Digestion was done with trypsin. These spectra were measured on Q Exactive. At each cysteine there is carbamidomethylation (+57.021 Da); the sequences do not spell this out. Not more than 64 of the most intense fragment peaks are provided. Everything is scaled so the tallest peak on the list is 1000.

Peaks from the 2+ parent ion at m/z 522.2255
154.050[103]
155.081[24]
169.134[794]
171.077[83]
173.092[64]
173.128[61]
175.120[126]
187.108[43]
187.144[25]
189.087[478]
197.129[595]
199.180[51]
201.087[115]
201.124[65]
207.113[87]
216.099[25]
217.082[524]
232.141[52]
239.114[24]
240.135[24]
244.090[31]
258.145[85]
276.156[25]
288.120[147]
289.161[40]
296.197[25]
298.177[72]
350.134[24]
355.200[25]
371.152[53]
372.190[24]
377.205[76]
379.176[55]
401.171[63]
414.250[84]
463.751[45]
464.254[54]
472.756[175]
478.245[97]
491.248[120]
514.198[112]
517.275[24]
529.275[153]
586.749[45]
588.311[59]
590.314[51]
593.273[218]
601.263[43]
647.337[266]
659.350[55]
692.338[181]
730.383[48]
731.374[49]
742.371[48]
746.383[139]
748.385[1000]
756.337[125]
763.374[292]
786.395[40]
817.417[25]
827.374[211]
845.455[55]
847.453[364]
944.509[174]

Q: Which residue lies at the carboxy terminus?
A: The residue is arginine (R).

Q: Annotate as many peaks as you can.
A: 175.12 y1, 189.09 a2, 217.08 b2, 232.14 y2, 288.12 b3, 350.13 AYD internal, 379.18 y3, 414.25 y4-CH4SO, 478.25 y4, 529.28 y5-CH4SO, 593.27 y5, 692.34 y6-CH4SO, 756.34 y6, 763.37 y7-CH4SO, 827.37 y7

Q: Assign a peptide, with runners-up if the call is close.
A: SEAYDVM[+15.9949]GR
Confidence in the match: confident
Also possible: none in contention

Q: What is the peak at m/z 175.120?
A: Assignment for m/z 175.120: y1, i.e. the last residue (R), charge 1+.